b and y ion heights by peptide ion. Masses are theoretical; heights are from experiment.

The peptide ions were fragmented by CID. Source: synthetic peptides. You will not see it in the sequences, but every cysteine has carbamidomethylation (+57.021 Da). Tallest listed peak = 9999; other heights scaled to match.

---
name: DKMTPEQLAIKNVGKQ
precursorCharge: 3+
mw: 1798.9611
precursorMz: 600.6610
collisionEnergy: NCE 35
ions:
  244.129: 800  # b(2)
  275.171: 100  # y(2)
  332.193: 200  # y(3)
  337.203: 200  # y(6)^2
  375.170: 700  # b(3)
  393.745: 200  # y(7)^2
  415.689: 200  # b(7)^2
  429.264: 300  # y(8)^2
  431.261: 200  # y(4)
  472.231: 600  # b(8)^2
  476.217: 1100  # b(4)
  485.806: 400  # y(9)^2
  507.750: 500  # b(9)^2
  545.304: 1100  # y(5)
  549.835: 600  # y(10)^2
  564.292: 500  # b(10)^2
  573.270: 700  # b(5)
  614.356: 200  # y(11)^2
  628.339: 300  # b(11)^2
  662.883: 5097  # y(12)^2
  673.399: 1100  # y(6)
  685.361: 400  # b(12)^2
  702.313: 600  # b(6)
  713.407: 6298  # y(13)^2
  734.895: 700  # b(13)^2
  763.406: 1000  # b(14)^2
  778.927: 9999  # y(14)^2
  786.483: 1100  # y(7)
  827.453: 4699  # b(15)^2
  830.371: 500  # b(7)
  842.974: 200  # y(15)^2
  857.520: 600  # y(8)
  943.455: 200  # b(8)
  970.604: 300  # y(9)
  1014.492: 400  # b(9)
  1127.577: 300  # b(10)

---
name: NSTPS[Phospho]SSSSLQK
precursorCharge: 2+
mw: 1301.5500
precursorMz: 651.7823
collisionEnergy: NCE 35
ions:
  202.082: 1300  # b(2)
  275.171: 600  # y(2)
  303.130: 900  # b(3)
  368.695: 100  # y(7)^2
  388.255: 400  # y(3)
  400.183: 100  # b(4)
  452.195: 700  # y(8)^2
  475.287: 600  # y(4)
  500.721: 5297  # y(9)^2
  551.245: 3100  # y(10)^2
  562.320: 700  # y(5)
  567.181: 200  # b(5)
  594.761: 3300  # y(11)^2
  736.384: 400  # y(7)
  741.245: 100  # b(7)
  828.277: 200  # b(8)
  903.382: 1500  # y(8)
  1000.435: 9999  # y(9)
  1028.393: 200  # b(10)
  1101.482: 900  # y(10)
  1156.452: 300  # b(11)

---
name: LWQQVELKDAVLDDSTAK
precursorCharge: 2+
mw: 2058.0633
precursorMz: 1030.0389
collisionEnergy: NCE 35
ions:
  300.171: 500  # b(2)
  319.198: 300  # y(3)
  406.230: 3200  # y(4)
  428.229: 1000  # b(3)
  521.257: 4199  # y(5)
  556.288: 1100  # b(4)
  570.806: 200  # b(9)^2
  581.801: 1000  # y(11)^2
  606.325: 200  # b(10)^2
  636.284: 3000  # y(6)
  638.343: 1400  # y(12)^2
  655.356: 1999  # b(5)
  702.864: 200  # y(13)^2
  712.401: 300  # b(12)^2
  749.368: 5898  # y(7)
  752.399: 900  # y(14)^2
  769.914: 300  # b(13)^2
  784.399: 2400  # b(6)
  816.428: 1000  # y(15)^2
  827.428: 500  # b(14)^2
  848.436: 2700  # y(8)
  870.944: 600  # b(15)^2
  880.457: 5600  # y(16)^2
  897.483: 3100  # b(7)
  919.473: 7499  # y(9)
  921.468: 600  # b(16)^2
  956.986: 400  # b(17)^2
  973.497: 2600  # y(17)^2
  1034.500: 1800  # y(10)
  1140.605: 4599  # b(9)
  1162.595: 8598  # y(11)
  1211.642: 2199  # b(10)
  1275.679: 7001  # y(12)
  1310.710: 3999  # b(11)
  1404.722: 9999  # y(13)
  1423.794: 1700  # b(12)
  1503.790: 4099  # y(14)
  1538.821: 3501  # b(13)
  1631.849: 1600  # y(15)
  1653.848: 3401  # b(14)
  1740.880: 300  # b(15)
  1759.907: 400  # y(16)
  1841.928: 200  # b(16)
  1912.965: 300  # b(17)

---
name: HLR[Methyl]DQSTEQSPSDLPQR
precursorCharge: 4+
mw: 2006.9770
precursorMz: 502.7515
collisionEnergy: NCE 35
ions:
  175.119: 200  # y(1)
  200.619: 1000  # y(3)^2
  257.161: 200  # y(4)^2
  303.178: 200  # y(2)
  314.674: 200  # y(5)^2
  370.516: 800  # b(9)^3
  399.527: 1899  # b(10)^3
  400.230: 8998  # y(3)
  406.717: 9501  # y(7)^2
  426.720: 300  # b(7)^2
  431.878: 300  # b(11)^3
  450.233: 600  # y(8)^2
  460.888: 1500  # b(12)^3
  491.241: 2800  # b(8)^2
  513.314: 900  # y(4)
  514.262: 300  # y(9)^2
  536.294: 200  # b(4)
  536.925: 7201  # b(14)^3
  555.270: 4599  # b(9)^2
  598.786: 9999  # b(10)^2
  611.962: 300  # b(16)^3
  628.341: 900  # y(5)
  629.307: 400  # y(11)^2
  647.313: 500  # b(11)^2
  690.829: 500  # b(12)^2
  715.373: 500  # y(6)
  748.342: 3798  # b(13)^2
  794.366: 1000  # y(14)^2
  804.884: 1100  # b(14)^2
  812.426: 1000  # y(7)

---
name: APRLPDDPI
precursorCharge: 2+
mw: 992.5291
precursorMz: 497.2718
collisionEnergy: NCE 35
ions:
  229.155: 6601  # y(2)
  325.198: 400  # b(3)
  325.685: 200  # b(6)^2
  344.182: 700  # y(3)
  383.198: 500  # b(7)^2
  431.725: 2900  # b(8)^2
  438.282: 1000  # b(4)
  461.753: 700  # y(8)^2
  535.335: 100  # b(5)
  556.261: 800  # y(5)
  650.362: 1200  # b(6)
  669.345: 500  # y(6)
  765.389: 9999  # b(7)
  825.446: 200  # y(7)
  862.442: 200  # b(8)

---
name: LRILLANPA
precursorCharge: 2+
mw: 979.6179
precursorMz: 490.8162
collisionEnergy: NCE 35
ions:
  187.108: 5000  # y(2)
  270.192: 200  # b(2)
  301.151: 1899  # y(3)
  372.188: 800  # y(4)
  383.277: 200  # b(3)
  397.766: 600  # b(7)^2
  434.274: 300  # y(8)^2
  446.292: 1899  # b(8)^2
  496.361: 600  # b(4)
  598.356: 200  # y(6)
  609.445: 1600  # b(5)
  680.482: 3100  # b(6)
  711.440: 300  # y(7)
  794.525: 9999  # b(7)

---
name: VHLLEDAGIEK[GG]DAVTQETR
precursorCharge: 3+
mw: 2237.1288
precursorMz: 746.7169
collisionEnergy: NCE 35
ions:
  237.135: 2800  # b(2)
  276.167: 1500  # y(2)
  350.219: 3200  # b(3)
  354.190: 400  # b(6)^2
  389.708: 400  # b(7)^2
  405.209: 1100  # y(3)
  460.228: 300  # y(8)^2
  463.303: 700  # b(4)
  474.761: 100  # b(9)^2
  533.268: 2300  # y(4)
  539.282: 100  # b(10)^2
  581.297: 2199  # y(9)^2
  592.345: 1000  # b(5)
  634.315: 9999  # y(5)
  645.818: 1700  # y(10)^2
  660.351: 1600  # b(11)^2
  702.360: 1000  # y(11)^2
  707.372: 1899  # b(6)
  717.865: 2700  # b(12)^2
  730.871: 1400  # y(12)^2
  733.384: 3300  # y(6)
  753.383: 300  # b(13)^2
  766.389: 2700  # y(13)^2
  778.409: 1700  # b(7)
  802.918: 3300  # b(14)^2
  804.421: 5200  # y(7)
  823.903: 1899  # y(14)^2
  835.431: 2199  # b(8)
  853.441: 1100  # b(15)^2
  888.424: 2099  # y(15)^2
  917.471: 600  # b(16)^2
  919.448: 4099  # y(8)
  944.966: 8798  # y(16)^2
  948.515: 3501  # b(9)
  981.992: 1800  # b(17)^2
  1001.508: 9799  # y(17)^2
  1032.516: 800  # b(18)^2
  1070.037: 300  # y(18)^2
  1077.557: 2300  # b(10)
  1161.586: 900  # y(9)
  1290.628: 1100  # y(10)
  1319.695: 300  # b(11)
  1460.734: 200  # y(12)

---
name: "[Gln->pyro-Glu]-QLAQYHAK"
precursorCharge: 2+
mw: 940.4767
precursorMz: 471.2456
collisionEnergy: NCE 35
ions:
  147.113: 500  # y(1)
  218.150: 1500  # y(2)
  225.123: 200  # b(2)
  296.160: 1600  # b(3)
  323.669: 900  # y(5)^2
  355.209: 2700  # y(3)
  359.188: 3798  # y(6)^2
  415.730: 100  # y(7)^2
  424.219: 1600  # b(4)
  518.272: 9999  # y(4)
  587.282: 800  # b(5)
  646.331: 1899  # y(5)
  717.368: 800  # y(6)
  724.341: 2300  # b(6)
  795.378: 1800  # b(7)

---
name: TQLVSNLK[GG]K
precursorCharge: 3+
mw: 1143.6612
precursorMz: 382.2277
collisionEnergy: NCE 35
ions:
  147.113: 500  # y(1)
  195.129: 900  # y(2)^2
  230.114: 4899  # b(2)
  251.671: 300  # y(3)^2
  308.692: 500  # y(4)^2
  343.198: 1600  # b(3)
  352.208: 1300  # y(5)^2
  389.251: 2700  # y(2)
  401.743: 3100  # y(6)^2
  442.266: 900  # b(4)
  458.285: 9999  # y(7)^2
  499.785: 300  # b(8)^2
  502.335: 1000  # y(3)
  522.314: 500  # y(8)^2
  529.298: 300  # b(5)
  616.378: 500  # y(4)
  643.341: 1100  # b(6)
  703.410: 2099  # y(5)

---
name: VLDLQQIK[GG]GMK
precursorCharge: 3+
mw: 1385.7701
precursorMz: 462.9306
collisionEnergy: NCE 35
ions:
  147.113: 100  # y(1)
  213.160: 800  # b(2)
  328.187: 200  # b(3)
  335.175: 600  # y(3)
  345.702: 200  # y(5)^2
  409.731: 100  # y(6)^2
  441.271: 300  # b(4)
  473.761: 200  # y(7)^2
  530.303: 700  # y(8)^2
  569.329: 100  # b(5)
  577.313: 700  # y(4)
  587.816: 9999  # y(9)^2
  644.358: 2199  # y(10)^2
  690.397: 600  # y(5)
  697.388: 300  # b(6)
  818.455: 200  # y(6)